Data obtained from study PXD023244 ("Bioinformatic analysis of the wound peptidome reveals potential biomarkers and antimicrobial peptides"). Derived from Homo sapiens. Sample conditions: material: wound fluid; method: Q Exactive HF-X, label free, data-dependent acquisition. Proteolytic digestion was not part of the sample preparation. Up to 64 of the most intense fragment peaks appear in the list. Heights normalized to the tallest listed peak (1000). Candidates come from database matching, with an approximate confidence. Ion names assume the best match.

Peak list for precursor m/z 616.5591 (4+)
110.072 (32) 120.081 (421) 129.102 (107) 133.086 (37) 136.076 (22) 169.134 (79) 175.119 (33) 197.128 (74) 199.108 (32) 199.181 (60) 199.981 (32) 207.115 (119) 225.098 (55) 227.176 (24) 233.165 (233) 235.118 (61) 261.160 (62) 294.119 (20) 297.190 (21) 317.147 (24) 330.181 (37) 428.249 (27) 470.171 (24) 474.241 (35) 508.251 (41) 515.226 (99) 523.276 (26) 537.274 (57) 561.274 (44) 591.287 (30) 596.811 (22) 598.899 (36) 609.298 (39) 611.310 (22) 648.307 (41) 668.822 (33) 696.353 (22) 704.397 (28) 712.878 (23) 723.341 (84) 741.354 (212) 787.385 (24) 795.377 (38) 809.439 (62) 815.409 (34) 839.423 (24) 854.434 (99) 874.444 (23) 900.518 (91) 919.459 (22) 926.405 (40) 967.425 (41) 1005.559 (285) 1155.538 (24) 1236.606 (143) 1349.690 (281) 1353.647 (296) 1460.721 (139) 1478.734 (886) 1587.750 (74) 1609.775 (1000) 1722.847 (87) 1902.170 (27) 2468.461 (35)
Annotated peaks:
y1 +R: 175.119
y4 +ANN: 474.241
y5 +S: 561.274
y6 +S: 648.307
y7 +F: 795.377
y9 +GD: 967.425
y11 +LR: 1236.606
y12 +I: 1349.690
y13 +E: 1478.734
y14 +M: 1609.775
y15 +I: 1722.847
b2 +SH: 225.098
b7: 741.354
b8 +I: 854.434
y13-H2O: 1460.721
b3-H2O: 294.119
b5-H2O: 508.251
b6-H2O: 609.298
b7-H2O: 723.341
int IL-CO: 199.181
int IL: 227.176
int TTN: 317.147
Imm-H: 110.072
Imm-F: 120.081
Suggested sequence: SHSLTTNIMEILRGDFSSANNR
Reliability: 99%
Other candidates: none
Mods: none
Molecular formula: C102H167N33O36S
Calculated monoisotopic mass: 2462.1972 Da
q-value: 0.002
Taxon: Homo sapiens
Neutral mass: 2462.207 Da
Residues whose order the peaks leave open: S1-H2, S3-N7, L12-R13, G14-D15, A19-N21